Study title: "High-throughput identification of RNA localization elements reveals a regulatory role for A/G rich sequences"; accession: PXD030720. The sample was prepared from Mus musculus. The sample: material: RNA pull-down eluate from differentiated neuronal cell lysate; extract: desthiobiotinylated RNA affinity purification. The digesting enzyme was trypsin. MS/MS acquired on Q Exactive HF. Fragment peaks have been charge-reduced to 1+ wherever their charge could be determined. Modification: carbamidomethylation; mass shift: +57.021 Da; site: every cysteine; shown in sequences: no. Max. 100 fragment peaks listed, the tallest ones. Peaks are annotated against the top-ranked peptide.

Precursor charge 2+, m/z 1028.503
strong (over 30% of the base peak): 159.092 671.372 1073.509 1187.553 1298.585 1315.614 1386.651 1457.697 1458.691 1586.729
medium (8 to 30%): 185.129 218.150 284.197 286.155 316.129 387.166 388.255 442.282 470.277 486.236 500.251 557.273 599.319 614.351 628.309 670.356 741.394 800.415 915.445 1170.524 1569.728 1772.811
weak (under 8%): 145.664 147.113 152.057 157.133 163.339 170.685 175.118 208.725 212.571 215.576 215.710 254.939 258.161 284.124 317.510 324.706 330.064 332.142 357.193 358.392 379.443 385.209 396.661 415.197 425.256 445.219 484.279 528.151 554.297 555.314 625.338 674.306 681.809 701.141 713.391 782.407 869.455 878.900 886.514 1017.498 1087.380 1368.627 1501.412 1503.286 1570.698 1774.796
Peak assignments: 147.113 y1, 157.133 a2, 159.092 W immonium, 185.129 b2, 218.150 y2, 258.161 int. VW-28, 284.124 int. EGP, 284.197 b3, 286.155 int. VW, 316.129 int. WE, 357.193 int. AVW, 387.166 int. WEA, 388.255 y4, 415.197 int. VWE, 442.282 a4, 470.277 b4, 486.236 int. AVWE, 599.319 b5, 614.351 y6, 670.356 b6, 671.372 y7, 741.394 b7, 782.407 y8-18, 800.415 y8, 869.455 b8, 915.445 y9, 1073.509 y11, 1170.524 y12-17, 1187.553 y12, 1298.585 y13-17, 1315.614 y13, 1386.651 y14, 1457.697 y15, 1458.691 y15+i, 1586.729 y16, 1772.811 y17
What it could be:
* LAVWEAAQNGTDEGPEGLAK | 0.99
Modified residues: none
Theoretical neutral mass: 2054.9909 Da
Intensity explained: 84%
Bond coverage: 15 of 19
Taxon: Mus musculus